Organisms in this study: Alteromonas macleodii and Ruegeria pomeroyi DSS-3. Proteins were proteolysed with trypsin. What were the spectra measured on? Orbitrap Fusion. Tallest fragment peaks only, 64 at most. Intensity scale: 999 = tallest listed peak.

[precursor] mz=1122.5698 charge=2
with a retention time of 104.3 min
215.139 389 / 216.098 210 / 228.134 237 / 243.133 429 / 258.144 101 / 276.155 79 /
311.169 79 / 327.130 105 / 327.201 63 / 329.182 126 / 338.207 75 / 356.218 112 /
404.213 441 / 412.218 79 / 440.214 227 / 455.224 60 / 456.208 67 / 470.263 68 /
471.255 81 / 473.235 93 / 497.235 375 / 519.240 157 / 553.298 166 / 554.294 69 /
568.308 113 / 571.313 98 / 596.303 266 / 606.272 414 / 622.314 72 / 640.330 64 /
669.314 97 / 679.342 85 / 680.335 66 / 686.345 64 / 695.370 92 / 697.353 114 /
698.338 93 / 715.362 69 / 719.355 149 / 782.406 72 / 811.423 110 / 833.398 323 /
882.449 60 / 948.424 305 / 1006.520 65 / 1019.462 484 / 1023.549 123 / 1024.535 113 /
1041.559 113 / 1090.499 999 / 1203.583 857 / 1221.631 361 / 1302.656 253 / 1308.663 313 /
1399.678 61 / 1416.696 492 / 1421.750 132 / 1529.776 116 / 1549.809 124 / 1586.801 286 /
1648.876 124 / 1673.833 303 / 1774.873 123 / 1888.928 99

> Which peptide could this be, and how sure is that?
EIINTSGLNVIAADNLSDGAEK
ID confidence: firm, 99%
Not ruled out: none in contention

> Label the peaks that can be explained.
ion	m/z
y2	276.16
y4	404.21
y5	519.24
y6	606.27
y7	719.36
y8	833.40
y9	948.42
y10	1019.46
y11	1090.50
y12	1203.58
y13	1302.66
y14	1416.70
y15	1529.78
y16	1586.80
y17	1673.83
y18	1774.87
y19	1888.93
b2	243.13
b3	356.22
b4	470.26
b5	571.31
b7	715.36
b10	1041.56
y2-H2O	258.14
y3-H2O	329.18
y14-NH3	1399.68
b3-H2O	338.21
b5-H2O	553.30
b6-H2O	640.33
b7-H2O	697.35
b7-NH3	698.34
b8-NH3	811.42
b10-H2O	1023.55
b10-NH3	1024.54
a2	215.14
int. NT	216.10
int. IN	228.13
int. LNV	327.20

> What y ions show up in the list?
y2, y4, y5, y6, y7, y8, y9, y10, y11, y12, y13, y14, y15, y16, y17, y18 and y19.